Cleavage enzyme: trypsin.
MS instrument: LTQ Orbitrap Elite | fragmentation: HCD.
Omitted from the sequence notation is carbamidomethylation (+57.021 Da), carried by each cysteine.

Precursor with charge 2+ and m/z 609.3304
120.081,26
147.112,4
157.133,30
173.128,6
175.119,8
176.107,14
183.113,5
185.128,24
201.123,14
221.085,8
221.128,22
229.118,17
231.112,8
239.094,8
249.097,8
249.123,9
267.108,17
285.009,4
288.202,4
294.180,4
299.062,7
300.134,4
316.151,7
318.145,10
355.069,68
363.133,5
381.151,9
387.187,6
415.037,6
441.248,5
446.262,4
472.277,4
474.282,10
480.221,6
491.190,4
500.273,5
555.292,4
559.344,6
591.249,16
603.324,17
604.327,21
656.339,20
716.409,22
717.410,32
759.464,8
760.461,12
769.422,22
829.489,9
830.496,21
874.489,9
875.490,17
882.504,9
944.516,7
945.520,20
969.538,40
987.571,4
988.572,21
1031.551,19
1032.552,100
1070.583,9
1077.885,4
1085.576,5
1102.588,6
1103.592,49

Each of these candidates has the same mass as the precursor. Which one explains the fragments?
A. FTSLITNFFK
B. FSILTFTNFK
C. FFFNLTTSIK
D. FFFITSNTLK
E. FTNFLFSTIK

Choose A, FTSLITNFFK. For the b and y ions, the match counts are 10 for A, 4 for B, 2 for C, 4 for D and 4 for E.

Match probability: 99%
Labelled peaks: 147.112 -> y1; 294.180 -> y2; 441.248 -> y3; 555.292 -> y4; 656.339 -> y5; 769.422 -> y6; 882.504 -> y7; 969.538 -> y8; 1070.583 -> y9; 249.123 -> b2; 231.112 -> b2-H2O; 318.145 -> b3-H2O; 221.128 -> a2; 120.081 -> Imm-F
Another precursor seems to contribute: LASDLLEWIR, 2+, precursor 608.34. Ions: 175.119 -> y1; 185.128 -> b2; 288.202 -> y2; 387.187 -> b4; 474.282 -> y3; 500.273 -> b5; 603.324 -> y4; 716.409 -> y5; 829.489 -> y6; 944.516 -> y7; 1031.551 -> y8; 1102.588 -> y9